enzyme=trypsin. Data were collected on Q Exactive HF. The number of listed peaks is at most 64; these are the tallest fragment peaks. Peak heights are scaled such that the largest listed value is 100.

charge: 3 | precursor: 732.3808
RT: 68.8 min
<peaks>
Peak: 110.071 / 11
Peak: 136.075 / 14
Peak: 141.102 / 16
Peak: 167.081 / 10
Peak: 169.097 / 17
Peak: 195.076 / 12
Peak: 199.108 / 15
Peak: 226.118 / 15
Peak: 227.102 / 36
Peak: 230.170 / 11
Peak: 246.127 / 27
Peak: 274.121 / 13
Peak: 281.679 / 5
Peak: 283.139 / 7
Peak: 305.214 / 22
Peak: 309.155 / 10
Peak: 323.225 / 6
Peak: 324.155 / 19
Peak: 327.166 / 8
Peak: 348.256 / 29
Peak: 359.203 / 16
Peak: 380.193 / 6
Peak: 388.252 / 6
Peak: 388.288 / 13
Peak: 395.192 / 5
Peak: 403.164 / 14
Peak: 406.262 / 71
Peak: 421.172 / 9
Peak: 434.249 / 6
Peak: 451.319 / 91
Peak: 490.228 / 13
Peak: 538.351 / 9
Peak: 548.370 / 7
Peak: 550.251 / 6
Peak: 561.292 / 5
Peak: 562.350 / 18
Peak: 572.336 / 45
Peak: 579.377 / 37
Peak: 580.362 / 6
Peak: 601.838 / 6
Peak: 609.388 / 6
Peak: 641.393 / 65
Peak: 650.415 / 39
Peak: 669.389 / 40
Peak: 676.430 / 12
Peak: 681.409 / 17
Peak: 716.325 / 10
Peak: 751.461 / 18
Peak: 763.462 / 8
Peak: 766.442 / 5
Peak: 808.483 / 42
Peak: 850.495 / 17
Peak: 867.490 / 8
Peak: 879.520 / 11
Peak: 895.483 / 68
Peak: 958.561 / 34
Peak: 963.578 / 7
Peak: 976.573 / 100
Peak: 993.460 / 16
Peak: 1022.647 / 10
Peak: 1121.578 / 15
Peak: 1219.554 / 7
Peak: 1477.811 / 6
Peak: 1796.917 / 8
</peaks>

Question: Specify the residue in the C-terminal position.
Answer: K = lysine.

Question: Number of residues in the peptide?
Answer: 15 residues in total.

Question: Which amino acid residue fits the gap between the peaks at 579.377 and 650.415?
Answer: The difference is 71.038, which corresponds to alanine (A), residue mass 71.037.

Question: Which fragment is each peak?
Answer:
* 141.10 = int. PA-CO
* 169.10 = int. PA
* 199.11 = int. PE-CO
* 226.12 = int. PAG
* 227.10 = int. PE
* 281.68 = y2-NH3++
* 305.21 = cleaved tag
* 324.16 = int. PPE
* 327.17 = int. PAGT
* 395.19 = int. PEPA
* 406.26 = b1
* 451.32 = y1
* 550.25 = int. PPEPE
* 562.35 = y2-NH3
* 572.34 = b3-H3PO4
* 579.38 = y2
* 601.84 = y9++
* 650.42 = y3
* 669.39 = b4-H3PO4
* 751.46 = y4
* 766.44 = b5-H3PO4
* 808.48 = y5
* 879.52 = y6
* 895.48 = b6-H3PO4
* 958.56 = y7-H2O
* 976.57 = y7
* 993.46 = b6
* 1121.58 = b8-H3PO4
* 1219.55 = b8

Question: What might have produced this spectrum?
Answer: (tmtpro)-TPS(ph)PPEPEPAGTAQK(tmtpro)
Probability correct: 99%

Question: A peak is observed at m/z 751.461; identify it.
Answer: The annotation at m/z 751.461 is y4, which stands for the last 4 residues (TAQK), charge 1+.